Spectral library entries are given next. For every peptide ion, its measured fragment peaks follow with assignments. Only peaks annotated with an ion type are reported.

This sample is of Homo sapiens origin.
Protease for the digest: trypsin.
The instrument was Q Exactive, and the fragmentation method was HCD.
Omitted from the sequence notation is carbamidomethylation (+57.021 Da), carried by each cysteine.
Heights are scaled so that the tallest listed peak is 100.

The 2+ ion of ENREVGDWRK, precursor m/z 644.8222
129.102 2 y1-H2O
343.187 3 internal WR
400.192 3 b3
471.280 1 y3-H2O
472.264 2 y3-NH3
489.292 78 y3
571.293 1 y9-H2O++
571.767 14 b9++
580.301 18 y9++
635.816 27 precursor-H2O++
636.311 30 precursor-NH3++
661.340 2 y5
760.407 2 y6
782.338 7 b7-H2O
783.330 5 b7-NH3
800.350 100 b7
889.449 3 y7
Certainty: 0.99